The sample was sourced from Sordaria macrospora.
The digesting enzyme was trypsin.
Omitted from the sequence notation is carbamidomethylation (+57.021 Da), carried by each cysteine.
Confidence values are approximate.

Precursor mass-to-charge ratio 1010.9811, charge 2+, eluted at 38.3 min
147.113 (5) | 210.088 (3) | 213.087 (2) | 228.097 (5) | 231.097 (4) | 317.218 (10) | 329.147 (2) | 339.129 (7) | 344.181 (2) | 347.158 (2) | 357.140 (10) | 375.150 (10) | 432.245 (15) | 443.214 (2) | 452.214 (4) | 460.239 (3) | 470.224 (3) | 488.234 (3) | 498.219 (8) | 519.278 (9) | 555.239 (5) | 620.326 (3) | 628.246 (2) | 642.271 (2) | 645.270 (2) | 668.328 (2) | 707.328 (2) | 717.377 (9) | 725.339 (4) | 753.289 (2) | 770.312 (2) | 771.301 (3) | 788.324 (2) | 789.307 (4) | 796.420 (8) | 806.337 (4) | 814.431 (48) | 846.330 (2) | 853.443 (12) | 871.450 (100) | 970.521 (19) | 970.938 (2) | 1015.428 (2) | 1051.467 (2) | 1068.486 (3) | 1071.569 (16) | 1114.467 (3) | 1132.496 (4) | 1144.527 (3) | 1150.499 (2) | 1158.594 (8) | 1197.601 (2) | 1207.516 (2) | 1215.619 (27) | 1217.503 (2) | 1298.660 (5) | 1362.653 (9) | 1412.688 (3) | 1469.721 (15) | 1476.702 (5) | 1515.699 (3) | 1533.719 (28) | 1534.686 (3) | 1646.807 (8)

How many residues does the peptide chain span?
Its length is 21 residues.

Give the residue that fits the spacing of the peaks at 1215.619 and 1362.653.
Difference 147.034, in line with methionine (M) with oxidation (residue mass 147.035).

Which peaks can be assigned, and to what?
147.11 is y1 +K, 317.22 is y3 +GI, 432.25 is y4 +N(+0.98), 519.28 is y5 +S, 620.33 is y6 +T, 717.38 is y7 +P, 814.43 is y8 +P, 871.45 is y9 +G, 970.52 is y10 +V, 1071.57 is y11 +T, 1158.59 is y12 +S, 1215.62 is y13 +G, 1362.65 is y14 +M(+15.99), 1476.70 is y15 +N, 1533.72 is y16 +G, 1646.81 is y17 +I, 375.15 is b4, 488.23 is b5 +I, 806.34 is b8 +GNM(+15.99), 1150.50 is b12, 1207.52 is b13 +G, 796.42 is y8-H2O, 853.44 is y9-H2O, 1197.60 is y13-H2O, 1298.66 is y14-CH4SO, 1469.72 is y16-CH4SO, 1515.70 is y16-H2O, 228.10 is b3-H2O, 357.14 is b4-H2O, 470.22 is b5-H2O, 642.27 is b7-NH3, 788.32 is b8-H2O, 789.31 is b8-NH3, 846.33 is b9-NH3, 1132.50 is b12-H2O, 347.16 is a4, 460.24 is a5, 213.09 is int TE-H2O, 231.10 is int TE, 344.18 is int TEI, 498.22 is int PPTSN(+0.98), 555.24 is int PPTSN(+0.98)G

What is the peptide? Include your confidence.
GSTEIGNM(+15.99)GSTVGPPTSN(+0.98)GIK (confidence 99%)